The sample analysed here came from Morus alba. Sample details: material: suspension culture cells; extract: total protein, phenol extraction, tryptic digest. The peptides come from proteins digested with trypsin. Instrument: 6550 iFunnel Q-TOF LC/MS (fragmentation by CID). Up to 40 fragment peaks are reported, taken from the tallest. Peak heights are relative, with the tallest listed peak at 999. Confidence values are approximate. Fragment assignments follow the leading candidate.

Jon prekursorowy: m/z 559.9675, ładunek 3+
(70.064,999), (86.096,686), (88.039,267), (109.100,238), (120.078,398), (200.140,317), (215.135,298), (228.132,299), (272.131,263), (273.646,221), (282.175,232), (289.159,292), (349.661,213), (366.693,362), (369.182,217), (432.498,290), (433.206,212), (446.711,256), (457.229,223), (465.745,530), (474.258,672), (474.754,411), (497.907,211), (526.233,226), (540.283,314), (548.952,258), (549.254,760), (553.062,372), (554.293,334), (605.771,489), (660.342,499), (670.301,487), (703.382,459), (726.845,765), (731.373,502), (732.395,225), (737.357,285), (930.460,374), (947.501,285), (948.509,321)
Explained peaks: y2 +NR (289.159) | y5 +NK(carb)Y (737.357) | y5++ (369.182) | y7 +PL (947.501) | y7++ (474.258) | b5 (660.342) | b6 +A (731.373) | y2-NH3 (272.131) | y7-NH3 (930.460) | y7-NH3++ (465.745) | a6 (703.382) | precursor-NH3+++ (554.293) | immonium P (70.064) | immonium L/I (86.096) | immonium F (120.078) | y7 M+1 (948.509)
Proposed peptides:
* RFELNAPLNK(carb)YNR [30%]
* something unlisted [70%]